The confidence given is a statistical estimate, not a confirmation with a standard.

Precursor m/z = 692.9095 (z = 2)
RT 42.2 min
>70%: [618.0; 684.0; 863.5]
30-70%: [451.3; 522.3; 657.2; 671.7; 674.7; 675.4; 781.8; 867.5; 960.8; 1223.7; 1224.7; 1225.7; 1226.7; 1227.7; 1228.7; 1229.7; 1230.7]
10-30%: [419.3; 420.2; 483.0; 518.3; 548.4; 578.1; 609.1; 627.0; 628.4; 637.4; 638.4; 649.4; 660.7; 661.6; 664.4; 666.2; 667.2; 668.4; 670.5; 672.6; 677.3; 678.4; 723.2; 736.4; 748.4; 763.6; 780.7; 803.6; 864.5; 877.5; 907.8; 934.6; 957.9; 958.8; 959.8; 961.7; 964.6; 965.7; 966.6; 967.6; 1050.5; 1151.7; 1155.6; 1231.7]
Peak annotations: 451.3 -> y1 +K[TMTpro], 522.3 -> y2 +A, 637.4 -> y3 +D, 736.4 -> y4 +V, 867.5 -> y5 +M, 966.6 -> y6 +V, 419.3 -> b1 +[TMTpro]-N, 518.3 -> b2 +V, 649.4 -> b3 +M, 748.4 -> b4 +V, 863.5 -> b5 +D, 934.6 -> b6 +A, 684.0 -> prec-H2O^2+, 864.5 -> b5 isotope, 967.6 -> y6 isotope
Candidates, best first:
1. [TMTpro]-NVMVDAK[TMTpro]	0.99
Modifications: a TMTpro tag on the N-terminus and a TMTpro tag on K7
Elemental formula: C48[13C]14H107N11[15N]4O17S
Calculated monoisotopic mass: 1383.8041 Da
Error: +0.2 ppm
Explained intensity: 27%
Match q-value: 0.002
From protein: Calcium-dependent secretion activator 1 (CADPS, Q9ULU8)
Protein positions: 1139-1145
Protein's organism: Homo sapiens
Observed mass: 1383.804 Da
Termini: one end was not made by the enzyme
Residues the ladder does not order: none

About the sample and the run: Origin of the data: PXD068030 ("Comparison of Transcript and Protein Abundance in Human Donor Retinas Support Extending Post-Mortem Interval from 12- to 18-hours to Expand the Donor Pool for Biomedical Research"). This one is from Homo sapiens. Sample details: material: retina (macular punch inferior to fovea); mixed in multiplex: post-mortem interval 12 h and 18 h, 7 donors; fraction: high pH fraction 27% acetonitrile. Proteins were cut into peptides with trypsin. Which instrument and fragmentation? Orbitrap Eclipse and CID. Expect fragment mass errors of up to 0.5 m/z.